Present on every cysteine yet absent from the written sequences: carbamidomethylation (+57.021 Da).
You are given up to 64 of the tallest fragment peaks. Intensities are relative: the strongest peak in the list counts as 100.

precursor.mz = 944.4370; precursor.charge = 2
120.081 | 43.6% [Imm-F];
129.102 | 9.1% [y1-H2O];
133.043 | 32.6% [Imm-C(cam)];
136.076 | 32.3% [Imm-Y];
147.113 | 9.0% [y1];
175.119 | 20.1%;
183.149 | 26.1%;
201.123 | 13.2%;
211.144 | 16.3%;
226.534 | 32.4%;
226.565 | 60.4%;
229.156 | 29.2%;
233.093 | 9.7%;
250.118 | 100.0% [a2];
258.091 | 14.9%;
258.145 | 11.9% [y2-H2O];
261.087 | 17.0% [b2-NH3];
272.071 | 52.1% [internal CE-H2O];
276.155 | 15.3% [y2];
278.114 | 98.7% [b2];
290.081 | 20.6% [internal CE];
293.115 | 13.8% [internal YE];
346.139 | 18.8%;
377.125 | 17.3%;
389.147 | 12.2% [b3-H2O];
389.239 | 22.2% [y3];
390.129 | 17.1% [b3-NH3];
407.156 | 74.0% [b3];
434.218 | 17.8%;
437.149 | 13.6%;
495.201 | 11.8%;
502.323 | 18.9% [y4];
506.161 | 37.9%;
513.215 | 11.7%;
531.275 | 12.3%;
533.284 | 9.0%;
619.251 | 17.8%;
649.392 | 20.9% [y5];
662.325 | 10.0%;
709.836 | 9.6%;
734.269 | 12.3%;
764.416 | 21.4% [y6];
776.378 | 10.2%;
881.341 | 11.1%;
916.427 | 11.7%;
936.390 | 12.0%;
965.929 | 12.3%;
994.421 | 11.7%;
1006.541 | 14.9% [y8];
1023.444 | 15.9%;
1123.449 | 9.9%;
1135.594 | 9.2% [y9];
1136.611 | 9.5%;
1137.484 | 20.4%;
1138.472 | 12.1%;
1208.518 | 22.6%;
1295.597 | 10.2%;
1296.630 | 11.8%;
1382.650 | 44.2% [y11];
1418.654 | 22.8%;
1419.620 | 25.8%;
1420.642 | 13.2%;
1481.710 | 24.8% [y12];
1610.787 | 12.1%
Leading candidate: NYEVSCEEIDFLIEK (0.99)
Formula: C83H126N18O30S
Calculated monoisotopic mass: 1886.8608 Da
Precursor error: -0.7 ppm
Intensity explained: 52%
Bonds covered: 11 of 14
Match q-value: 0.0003
Measured neutral mass: 1886.859 Da
Cleavage: one end was not made by the enzyme
Order not fixed by the main ion series: N1-Y2, S5-C6, E8-I9

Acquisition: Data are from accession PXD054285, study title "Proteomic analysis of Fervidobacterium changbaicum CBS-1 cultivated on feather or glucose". The sample is from Fervidobacterium changbaicum. Recorded for this sample: strain: CBS-1; genome: CP026721. The enzyme used for digestion was trypsin. Note that the instrument was Orbitrap Exploris 480.